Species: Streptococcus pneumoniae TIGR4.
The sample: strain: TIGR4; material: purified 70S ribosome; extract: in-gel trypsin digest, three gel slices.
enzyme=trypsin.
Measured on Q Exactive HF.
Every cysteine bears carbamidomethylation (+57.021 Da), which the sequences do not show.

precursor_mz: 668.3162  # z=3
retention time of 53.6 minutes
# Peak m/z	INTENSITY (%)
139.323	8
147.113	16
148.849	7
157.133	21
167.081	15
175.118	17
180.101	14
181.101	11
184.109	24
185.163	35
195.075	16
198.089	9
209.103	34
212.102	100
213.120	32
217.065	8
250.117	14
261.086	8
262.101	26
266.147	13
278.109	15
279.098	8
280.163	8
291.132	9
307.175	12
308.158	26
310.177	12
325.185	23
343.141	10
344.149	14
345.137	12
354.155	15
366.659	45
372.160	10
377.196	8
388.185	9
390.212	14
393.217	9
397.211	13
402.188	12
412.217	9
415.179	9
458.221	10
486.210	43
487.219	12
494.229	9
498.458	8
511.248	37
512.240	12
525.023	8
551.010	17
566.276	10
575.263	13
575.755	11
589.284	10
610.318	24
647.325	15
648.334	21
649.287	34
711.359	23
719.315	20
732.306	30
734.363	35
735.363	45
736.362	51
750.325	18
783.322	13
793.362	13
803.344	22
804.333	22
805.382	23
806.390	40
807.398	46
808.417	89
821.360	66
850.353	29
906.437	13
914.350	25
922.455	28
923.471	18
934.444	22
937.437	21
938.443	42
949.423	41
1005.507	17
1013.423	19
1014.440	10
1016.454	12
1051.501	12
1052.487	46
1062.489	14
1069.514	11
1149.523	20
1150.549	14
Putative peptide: HAYNYTAIM(ox)NPTVNSYK [confident]
Monoisotopic mass: 2001.9255 Da | Precursor error: +0.7 ppm | Share of listed intensity explained: 37% | Backbone bonds with an ion: 14 of 16 | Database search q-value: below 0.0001 | Source protein: Glutamine synthetase (glnA, A0A0H2UNQ5) | Location: 285-301 | Order not shown by the fragments: H1-A2, Y5-T6
Assigned peaks: 147.113 -> y1+, 310.177 -> y2+, 397.211 -> y3+, 511.248 -> y4+, 610.318 -> y5+, 711.359 -> y6+, 808.417 -> y7+, 922.455 -> y8+, 1069.514 -> y9+, 209.103 -> b2+, 372.160 -> b3+, 486.210 -> b4+, 750.325 -> b6+, 821.360 -> b7+, 934.444 -> b8+, 494.229 -> y4-NH3+, 1005.507 -> y9-CH4SO+, 1051.501 -> y9-H2O+, 1052.487 -> y9-NH3+, 807.398 -> y14-H2O++, 354.155 -> b3-H2O+, 732.306 -> b6-H2O+, 366.659 -> b6-H2O++, 803.344 -> b7-H2O+, 804.333 -> b7-NH3+, 793.362 -> a7+, 412.217 -> internal NPTV